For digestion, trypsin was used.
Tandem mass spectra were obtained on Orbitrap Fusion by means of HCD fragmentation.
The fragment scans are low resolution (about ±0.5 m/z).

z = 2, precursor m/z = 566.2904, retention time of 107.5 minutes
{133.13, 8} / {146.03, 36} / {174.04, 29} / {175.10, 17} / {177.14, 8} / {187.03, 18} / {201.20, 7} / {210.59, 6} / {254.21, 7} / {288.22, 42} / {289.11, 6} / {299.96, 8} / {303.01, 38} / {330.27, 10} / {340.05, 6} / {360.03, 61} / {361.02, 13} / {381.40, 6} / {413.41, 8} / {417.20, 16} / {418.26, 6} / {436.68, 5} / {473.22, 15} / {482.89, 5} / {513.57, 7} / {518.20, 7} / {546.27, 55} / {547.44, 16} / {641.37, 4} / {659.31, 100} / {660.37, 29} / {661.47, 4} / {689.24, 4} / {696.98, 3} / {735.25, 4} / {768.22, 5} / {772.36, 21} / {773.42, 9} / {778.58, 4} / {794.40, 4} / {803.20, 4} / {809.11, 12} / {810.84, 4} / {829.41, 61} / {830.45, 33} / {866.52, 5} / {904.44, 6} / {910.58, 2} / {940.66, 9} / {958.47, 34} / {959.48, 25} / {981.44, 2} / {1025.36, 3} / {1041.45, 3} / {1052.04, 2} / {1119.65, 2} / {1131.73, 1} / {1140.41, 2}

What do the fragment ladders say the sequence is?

The precursor at m/z 566.2904 with charge 2+ has a neutral mass of 1130.566 Da.

y ladder, starting at 19.018 for water plus a proton, read from the C-terminus:
y1 175.10: +156.08 = R
y2 288.22: +113.12 = L/I
y3 417.20: +128.98 = E
y4 546.27: +129.07 = E
y5 659.31: +113.04 = L/I
y6 772.36: +113.05 = L/I
y7 829.41: +57.05 = G
y8 958.47: +129.06 = E
The whole peptide (MH+) lies 173.10 above the last y ion, matching a stretch of undetermined residues

From a start of one proton (1.007), the b ions read from the N-terminal end:
b(n) 174.04: +173.03 = a stretch of undetermined residues
b(n) 303.01: +128.97 = E
b(n) 360.03: +57.02 = G
b(n) 473.22: +113.19 = L/I

Partial sequence: <173.03>EGLLEELR. L is written for L/I.

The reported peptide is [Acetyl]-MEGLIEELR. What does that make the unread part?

The gap of 173.03 is [Acetyl]-M, calculated 173.051.
The peptide's calculated mass is 1130.564 Da.

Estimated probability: 0.99
Ion assignments: {"659.31": "y(5)", "829.41": "y(7)", "360.03": "b(3)", "546.27": "y(4)", "288.22": "y(2)", "303.01": "b(2)", "146.03": "a(1)", "958.47": "y(8)", "830.45": "y(7) iso1", "660.37": "y(5) iso1", "174.04": "b(1)", "959.48": "y(8) iso1", "772.36": "y(6)", "175.10": "y(1)", "417.20": "y(3)", "547.44": "y(4) iso1", "473.22": "b(4)", "361.02": "b(3) iso1", "330.27": "y(5)²⁺", "773.42": "y(6) iso1", "418.26": "y(3) iso1", "641.37": "y(5)-H2O"}